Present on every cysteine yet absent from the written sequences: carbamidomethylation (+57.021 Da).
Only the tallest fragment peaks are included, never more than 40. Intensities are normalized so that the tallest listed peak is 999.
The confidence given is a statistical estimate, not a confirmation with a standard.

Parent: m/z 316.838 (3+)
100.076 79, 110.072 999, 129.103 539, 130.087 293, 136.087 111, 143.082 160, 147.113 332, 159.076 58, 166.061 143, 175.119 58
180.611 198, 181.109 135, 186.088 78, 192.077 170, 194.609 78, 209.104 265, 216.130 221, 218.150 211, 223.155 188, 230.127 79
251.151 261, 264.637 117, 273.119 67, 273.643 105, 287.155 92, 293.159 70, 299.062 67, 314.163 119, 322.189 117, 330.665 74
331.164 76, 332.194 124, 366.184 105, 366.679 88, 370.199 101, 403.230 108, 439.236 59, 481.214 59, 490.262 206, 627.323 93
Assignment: AHLHSANAK
Est. probability: 99%
Not ruled out: none found
Mods: none | Chemical formula: C40H65N15O12 | Theoretical neutral mass: 947.4937 Da | Explained intensity: 73% | Backbone bonds with an ion: 8 of 8 | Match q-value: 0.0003 | Source protein: Thioredoxin (BKP66_15840, A0A0D7XPA2) | Protein positions: 84-92 | Species: Bacillus amyloliquefaciens | Order taken from the database: none
Peaks accounted for:
ion	m/z
immonium H	110.072
y1-H2O+	129.103
y1-NH3+	130.087
y1+	147.113
int. SA	159.076
a2+	181.109
int. AN	186.088
b2+	209.104
y2+	218.150
int. HL-CO	223.155
b4++	230.127
int. HL	251.151
b5-H2O++	264.637
int. SAN	273.119
b5++	273.643
y8+++	293.159
y6++	314.163
b3+	322.189
y3+	332.194
b7++	366.184
y4+	403.230
y8++	439.236
y5+	490.262
y6+	627.323

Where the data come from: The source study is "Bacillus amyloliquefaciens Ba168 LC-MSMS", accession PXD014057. Biological source: Bacillus amyloliquefaciens. Experimental condition: strain: Ba168 (CGMCC 6462); material: culture supernatant proteins; medium: inorganic nitrogen medium (glucose, ammonium sulfate); time: 72 h; extract: ammonium sulfate precipitate, tryptic digest. Protease: trypsin. Acquisition was done on Q Exactive.